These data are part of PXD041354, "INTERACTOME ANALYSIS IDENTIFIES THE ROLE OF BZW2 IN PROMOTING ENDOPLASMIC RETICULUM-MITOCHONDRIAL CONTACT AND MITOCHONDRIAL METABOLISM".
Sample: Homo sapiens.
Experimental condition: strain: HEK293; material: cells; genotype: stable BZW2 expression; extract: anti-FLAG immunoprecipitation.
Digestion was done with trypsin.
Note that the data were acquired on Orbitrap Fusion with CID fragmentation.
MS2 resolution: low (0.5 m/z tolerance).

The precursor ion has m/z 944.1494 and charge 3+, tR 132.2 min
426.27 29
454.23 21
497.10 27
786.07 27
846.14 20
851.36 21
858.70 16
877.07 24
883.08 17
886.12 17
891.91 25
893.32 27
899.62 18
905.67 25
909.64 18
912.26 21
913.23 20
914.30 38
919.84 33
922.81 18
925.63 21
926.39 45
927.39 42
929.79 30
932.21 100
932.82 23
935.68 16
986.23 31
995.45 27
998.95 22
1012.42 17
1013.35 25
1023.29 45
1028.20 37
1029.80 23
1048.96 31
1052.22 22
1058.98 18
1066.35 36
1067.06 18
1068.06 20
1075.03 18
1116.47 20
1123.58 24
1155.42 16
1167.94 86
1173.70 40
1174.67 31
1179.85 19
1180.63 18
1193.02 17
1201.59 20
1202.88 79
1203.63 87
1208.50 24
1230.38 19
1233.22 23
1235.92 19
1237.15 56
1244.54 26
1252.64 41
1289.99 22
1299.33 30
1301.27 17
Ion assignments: b4 426.27 | b5 497.10 | b15++ or b8 786.07 | y15++ 909.64 | b10 914.30 | b11-H2O 995.45 | b19-H2O++ 1012.42 | b11 1013.35 | y18++ 1023.29 | y19++ 1066.35 | y21++ 1167.94 | b22++ 1193.02 | y22++ 1202.88 | y23++ 1252.64 | b24++ 1299.33
First choice: (+43.01)-GILVASDSGAVELWELDENETLIVSK
Certainty: low
Measured neutral mass: 2829.426 Da